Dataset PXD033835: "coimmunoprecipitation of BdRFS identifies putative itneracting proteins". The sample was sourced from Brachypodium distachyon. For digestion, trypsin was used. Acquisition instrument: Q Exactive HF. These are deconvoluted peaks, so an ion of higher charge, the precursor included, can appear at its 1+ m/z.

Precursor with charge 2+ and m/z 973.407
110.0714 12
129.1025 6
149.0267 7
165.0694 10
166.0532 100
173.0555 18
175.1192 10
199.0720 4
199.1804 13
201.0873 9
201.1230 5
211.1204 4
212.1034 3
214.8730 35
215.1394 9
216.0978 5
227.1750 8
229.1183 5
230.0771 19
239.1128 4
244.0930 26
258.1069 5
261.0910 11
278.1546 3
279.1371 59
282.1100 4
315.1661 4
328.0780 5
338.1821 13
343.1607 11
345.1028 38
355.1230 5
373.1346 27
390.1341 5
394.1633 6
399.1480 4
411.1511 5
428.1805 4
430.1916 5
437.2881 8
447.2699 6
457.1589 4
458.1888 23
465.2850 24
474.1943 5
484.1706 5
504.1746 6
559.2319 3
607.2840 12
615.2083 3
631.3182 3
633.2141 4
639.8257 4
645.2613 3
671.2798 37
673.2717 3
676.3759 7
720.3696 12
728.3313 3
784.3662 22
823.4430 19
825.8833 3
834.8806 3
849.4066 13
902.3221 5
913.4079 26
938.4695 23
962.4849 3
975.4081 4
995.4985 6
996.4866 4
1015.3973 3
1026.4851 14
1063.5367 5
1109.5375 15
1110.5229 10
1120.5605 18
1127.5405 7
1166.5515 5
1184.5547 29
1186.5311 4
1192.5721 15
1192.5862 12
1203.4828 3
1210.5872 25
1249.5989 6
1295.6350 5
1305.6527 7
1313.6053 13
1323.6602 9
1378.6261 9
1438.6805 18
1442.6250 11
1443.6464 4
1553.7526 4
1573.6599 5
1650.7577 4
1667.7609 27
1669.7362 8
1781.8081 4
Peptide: DGAEMEEGTLEIGM(ox)EYR
ID confidence: confident, 99%
Matched intensity: 35%
Bond coverage: 13 of 16
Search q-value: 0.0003
From protein: Vacuolar proton pump subunit B (LOC100845199, I1HYT9)
Protein's organism: Brachypodium distachyon
Precursor neutral mass: 1944.799 Da
Residues whose order the peaks leave open: D1-G2, G13-E15
Fragment annotation: 175.1192 y1, 338.1821 y2, 671.2798 y5, 784.3662 y6, 913.4079 y7, 1026.4851 y8, 1127.5405 y9, 1184.5547 y10, 1313.6053 y11, 1442.6250 y12, 1573.6599 y13, 173.0555 b2, 244.0930 b3, 373.1346 b4, 504.1746 b5, 633.2141 b6, 607.2840 y5-CH4SO, 720.3696 y6-CH4SO, 849.4066 y7-CH4SO, 1063.5367 y9-CH4SO, 1109.5375 y9-H2O, 1110.5229 y9-NH3, 1120.5605 y10-CH4SO, 1166.5515 y10-H2O, 1249.5989 y11-CH4SO, 355.1230 b4-H2O, 615.2083 b6-H2O, 902.3221 b9-H2O, 1015.3973 b10-H2O, 216.0978 a3, 258.1069 internal GAE, 390.1341 internal EME